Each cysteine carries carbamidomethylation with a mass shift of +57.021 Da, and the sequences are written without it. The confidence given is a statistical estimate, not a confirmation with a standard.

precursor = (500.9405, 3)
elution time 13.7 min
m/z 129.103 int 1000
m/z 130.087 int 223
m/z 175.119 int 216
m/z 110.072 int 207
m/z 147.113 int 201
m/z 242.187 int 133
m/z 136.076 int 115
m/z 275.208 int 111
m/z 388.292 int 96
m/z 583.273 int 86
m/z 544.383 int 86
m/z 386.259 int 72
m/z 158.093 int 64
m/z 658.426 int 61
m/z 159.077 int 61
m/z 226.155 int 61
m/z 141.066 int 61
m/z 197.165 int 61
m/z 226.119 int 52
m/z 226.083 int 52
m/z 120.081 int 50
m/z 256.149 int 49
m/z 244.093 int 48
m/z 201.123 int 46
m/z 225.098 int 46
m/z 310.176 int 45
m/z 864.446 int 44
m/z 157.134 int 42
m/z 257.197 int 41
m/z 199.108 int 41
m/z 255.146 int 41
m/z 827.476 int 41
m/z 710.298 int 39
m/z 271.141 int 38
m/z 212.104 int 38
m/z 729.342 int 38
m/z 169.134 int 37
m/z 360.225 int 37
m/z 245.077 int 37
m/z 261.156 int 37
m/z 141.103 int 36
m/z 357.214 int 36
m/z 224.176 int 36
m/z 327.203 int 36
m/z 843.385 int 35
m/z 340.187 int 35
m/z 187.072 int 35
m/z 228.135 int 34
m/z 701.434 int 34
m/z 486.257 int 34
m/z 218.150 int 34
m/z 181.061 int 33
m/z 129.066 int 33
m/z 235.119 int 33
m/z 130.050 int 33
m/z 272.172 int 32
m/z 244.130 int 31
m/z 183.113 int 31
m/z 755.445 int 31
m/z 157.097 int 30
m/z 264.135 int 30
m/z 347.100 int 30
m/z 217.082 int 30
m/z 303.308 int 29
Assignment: KIDENENNGVLKK (firm)
Formula: C63H109N19O23
Calculated mass: 1499.7944 Da
Mass error: +3.5 ppm
Intensity explained: 51%
Cleavages seen: 9 of 12
Source protein: DDB1- and CUL4-associated factor 8 (Dcaf8, Q8N7N5)
Residues: 357-369
Species: Mus musculus
Order taken from the database: K1-I2, N5-E6, G9-V10
Marked peaks: 129.103 y1-H2O | 130.087 y1-NH3 | 147.113 y1 | 242.187 b2 | 275.208 y2 | 388.292 y3 | 583.273 b5-NH3 | 544.383 y5 | 658.426 y6 | 257.197 y2-H2O | 271.141 int NGV | 729.342 b6 | 357.214 b3 | 224.176 b2-H2O | 843.385 b7 | 340.187 b3-NH3 | 486.257 b4 | 235.119 b4-NH3^2+ | 755.445 y7-NH3

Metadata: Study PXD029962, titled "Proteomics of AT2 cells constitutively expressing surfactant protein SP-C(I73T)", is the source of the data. The analysed material came from Mus musculus. Sample details: strain: C57BL/6J; material: isolated lung alveolar type 2 cells; genotype: wild type (WT/CreERT). The digesting enzyme was trypsin. Tandem mass spectra were obtained on Q Exactive HF by means of HCD fragmentation.